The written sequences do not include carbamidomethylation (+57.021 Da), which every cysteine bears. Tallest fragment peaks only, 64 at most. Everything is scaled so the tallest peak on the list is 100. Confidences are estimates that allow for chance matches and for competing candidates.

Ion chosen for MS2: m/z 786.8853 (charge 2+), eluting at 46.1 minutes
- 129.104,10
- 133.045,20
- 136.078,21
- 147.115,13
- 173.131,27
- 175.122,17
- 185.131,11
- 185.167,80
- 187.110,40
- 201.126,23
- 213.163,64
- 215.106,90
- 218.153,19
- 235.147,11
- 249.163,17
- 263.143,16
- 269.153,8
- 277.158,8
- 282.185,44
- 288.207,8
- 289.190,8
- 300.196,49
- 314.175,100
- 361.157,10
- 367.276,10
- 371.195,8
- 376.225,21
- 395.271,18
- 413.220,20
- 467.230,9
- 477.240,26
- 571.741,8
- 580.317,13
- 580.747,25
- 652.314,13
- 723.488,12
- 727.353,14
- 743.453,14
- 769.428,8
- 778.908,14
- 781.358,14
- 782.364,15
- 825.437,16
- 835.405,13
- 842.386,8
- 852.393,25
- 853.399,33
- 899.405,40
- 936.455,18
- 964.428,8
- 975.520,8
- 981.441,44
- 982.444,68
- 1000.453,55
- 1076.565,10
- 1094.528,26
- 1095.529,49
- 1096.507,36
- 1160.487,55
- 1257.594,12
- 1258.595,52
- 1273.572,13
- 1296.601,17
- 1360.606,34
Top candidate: VLSLCTGDM(ox)GFSAAK
Est. probability: 0.99
Formula: C66H109N17O23S2
Error: +15.0 ppm
Explained intensity: 47%
Backbone bonds with an ion: 12 of 14
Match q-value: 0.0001
Neutral mass: 1571.756 Da
Residues the ladder does not order: V1-L2, G10-F11
Interpreted peaks: y1+ at 147.12, y2+ at 218.15, y3+ at 289.19, y4+ at 376.23, y6+ at 580.32, y7+ at 727.35, y8+ at 842.39, y9+ at 899.41, y10+ at 1000.45, y11+ at 1160.49, y11++ at 580.75, y12+ at 1273.57, y13+ at 1360.61, b2+ at 213.16, b3+ at 300.20, y1-H2O+ at 129.10, y2-NH3+ at 201.13, y9-CH4SO+ at 835.41, y10-CH4SO+ at 936.46, y10-H2O+ at 982.44, y11-H2O++ at 571.74, y13-CH4SO+ at 1296.60, b3-H2O+ at 282.19, b4-H2O+ at 395.27, a2+ at 185.17, int(SLC) at 361.16, imm(C(cam)) at 133.05
Another precursor seems to contribute: DVVYIEAENAYER/2 at m/z 785.89, with y1+ at 175.12, b2+ at 215.11, b3+ at 314.18, y3+ at 467.23, b4+ at 477.24, y5+ at 652.31, y6+ at 781.36, y7+ at 852.39, y8+ at 981.44, y9+ at 1094.53, y10+ at 1257.59

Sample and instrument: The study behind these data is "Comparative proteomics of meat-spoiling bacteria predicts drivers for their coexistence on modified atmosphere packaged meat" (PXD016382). Sample details: material: bacterial cells; medium: meat simulation medium; time: exponential growth phase. Proteolysis was carried out with trypsin. MS instrument: Q Exactive HF-X | fragmentation: HCD.